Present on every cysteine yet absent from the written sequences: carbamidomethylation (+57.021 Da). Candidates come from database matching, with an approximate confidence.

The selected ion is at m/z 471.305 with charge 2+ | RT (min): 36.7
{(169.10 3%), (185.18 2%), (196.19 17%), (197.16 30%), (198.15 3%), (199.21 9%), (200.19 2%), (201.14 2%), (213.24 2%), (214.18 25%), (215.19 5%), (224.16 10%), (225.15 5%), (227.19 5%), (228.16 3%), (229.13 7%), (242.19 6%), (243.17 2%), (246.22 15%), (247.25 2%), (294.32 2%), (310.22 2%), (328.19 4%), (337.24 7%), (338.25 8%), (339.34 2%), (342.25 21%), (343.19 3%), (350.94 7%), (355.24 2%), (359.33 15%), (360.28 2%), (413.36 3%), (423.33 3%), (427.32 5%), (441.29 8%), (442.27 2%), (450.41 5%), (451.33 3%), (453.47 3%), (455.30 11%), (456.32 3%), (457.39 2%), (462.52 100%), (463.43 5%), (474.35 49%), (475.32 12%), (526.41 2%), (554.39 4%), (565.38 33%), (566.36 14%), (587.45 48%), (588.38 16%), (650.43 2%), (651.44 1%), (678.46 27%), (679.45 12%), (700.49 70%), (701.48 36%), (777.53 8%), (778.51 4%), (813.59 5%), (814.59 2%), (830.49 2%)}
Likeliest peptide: QILIDLVK
Est. probability: 99%
Next best: none found
Mods: none
Elemental formula: C44H80N10O12
Calculated monoisotopic mass: 940.5957 Da
Matched intensity: 73%
Bond coverage: 6 of 7
Observed mass: 940.595 Da
Order not fixed by the main ion series: V7-K8
Peaks accounted for: 246.22 y2, 359.33 y3, 474.35 y4, 587.45 y5, 700.49 y6, 350.94 y6 2+, 813.59 y7, 242.19 b2, 355.24 b3, 342.25 y3-NH3, 224.16 b2-H2O, 337.24 b3-H2O, 338.25 b3-NH3, 450.41 b4-H2O, 565.38 b5-H2O, 678.46 b6-H2O, 777.53 b7-H2O, 214.18 a2, 462.52 precursor-H2O 2+, 360.28 y3 isotope, 475.32 y4 isotope, 588.38 y5 isotope, 701.48 y6 isotope, 814.59 y7 isotope

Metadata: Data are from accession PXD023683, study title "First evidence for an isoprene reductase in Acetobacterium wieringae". Sample details: organism: enrichment culture (Acetobacterium wieringae and Comamonas sp.); material: cells; medium: H2/bicarbonate minimal medium; treatment: isoprene; time: 10 days. Digestion: trypsin. Instrument: Orbitrap Fusion Lumos, HCD. Fragment tolerance: 0.5 m/z.